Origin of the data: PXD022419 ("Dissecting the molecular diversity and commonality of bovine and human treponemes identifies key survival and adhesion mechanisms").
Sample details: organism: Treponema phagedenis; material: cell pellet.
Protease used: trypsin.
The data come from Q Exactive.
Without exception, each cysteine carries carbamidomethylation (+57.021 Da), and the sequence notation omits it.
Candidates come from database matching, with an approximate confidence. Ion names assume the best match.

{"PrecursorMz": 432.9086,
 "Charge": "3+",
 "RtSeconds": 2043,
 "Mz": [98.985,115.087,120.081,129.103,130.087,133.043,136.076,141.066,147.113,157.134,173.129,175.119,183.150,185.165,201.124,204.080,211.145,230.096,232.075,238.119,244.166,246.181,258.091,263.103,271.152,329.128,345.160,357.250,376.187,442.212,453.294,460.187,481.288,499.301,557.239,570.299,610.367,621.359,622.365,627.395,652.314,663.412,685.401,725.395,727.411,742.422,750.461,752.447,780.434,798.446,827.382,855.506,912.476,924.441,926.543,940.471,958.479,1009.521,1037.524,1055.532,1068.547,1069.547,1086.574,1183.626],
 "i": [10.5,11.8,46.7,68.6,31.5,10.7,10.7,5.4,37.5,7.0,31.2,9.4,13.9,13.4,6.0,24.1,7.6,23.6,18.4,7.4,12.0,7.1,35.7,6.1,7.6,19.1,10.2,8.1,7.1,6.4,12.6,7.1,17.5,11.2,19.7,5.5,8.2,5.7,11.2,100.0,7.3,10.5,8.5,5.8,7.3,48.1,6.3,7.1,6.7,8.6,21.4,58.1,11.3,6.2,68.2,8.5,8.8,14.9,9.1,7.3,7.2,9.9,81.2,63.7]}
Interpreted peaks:
y1 +K: 147.11
y3 +PL: 357.25
y5 +NR: 627.40
y6 +D: 742.42
y7 +L: 855.51
y8 +A: 926.54
y9 +C: 1086.57
y10 +P: 1183.63
b2 +LP: 211.15
b4 +CA: 442.21
b8: 940.47
b9 +P: 1037.52
y1-H2O: 129.10
y1-NH3: 130.09
y5-NH3: 610.37
y6-NH3: 725.40
y9-NH3: 1069.55
b6-H2O: 652.31
a2: 183.15
a8: 912.48
a9: 1009.52
internal CA-CO: 204.08
internal PC-CO: 230.10
internal CA: 232.08
internal PC: 258.09
internal NR: 271.15
internal PCA: 329.13
internal CAL: 345.16
internal CALD: 460.19
internal NRPL: 481.29
internal PCALD: 557.24
immonium C(cam): 133.04
Best hit: LPCALDNRPLK [very strong]
Modified residues: only the fixed ones
Chemical formula: C56H97N17O16S
Theoretical neutral mass: 1295.7020 Da
Explained intensity: 71%
Cleavages seen: 9 of 10
Measured neutral mass: 1295.704 Da